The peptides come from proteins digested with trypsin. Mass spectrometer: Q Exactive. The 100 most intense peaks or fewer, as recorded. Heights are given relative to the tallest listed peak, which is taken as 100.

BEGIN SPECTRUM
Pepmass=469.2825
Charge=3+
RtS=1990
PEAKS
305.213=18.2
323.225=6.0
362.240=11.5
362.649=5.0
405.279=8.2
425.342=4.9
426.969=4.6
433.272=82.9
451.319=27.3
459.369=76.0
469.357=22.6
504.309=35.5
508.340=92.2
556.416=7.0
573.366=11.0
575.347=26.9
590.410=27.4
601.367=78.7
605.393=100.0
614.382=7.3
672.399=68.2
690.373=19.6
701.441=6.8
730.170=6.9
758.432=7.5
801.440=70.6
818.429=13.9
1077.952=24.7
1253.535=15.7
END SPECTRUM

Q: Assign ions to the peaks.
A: 451.319: y1, 508.340: y2, 605.393: y3, 433.272: b2, 601.367: b4, 672.399: b5, 801.440: b6, 405.279: a2, 573.366: a4, 305.213: tag ion

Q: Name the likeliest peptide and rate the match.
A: [TMTpro]-GAPAAEPGK[TMTpro], probability 0.99

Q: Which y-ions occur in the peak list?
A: y1, y2 and y3.

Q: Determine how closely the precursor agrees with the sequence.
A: Against the calculated m/z of 469.2813, the error is +2.5 ppm.

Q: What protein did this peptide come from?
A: Inhibitor of nuclear factor kappa-B kinase-interacting protein (IKBIP, Q70UQ0), residues 14 to 22.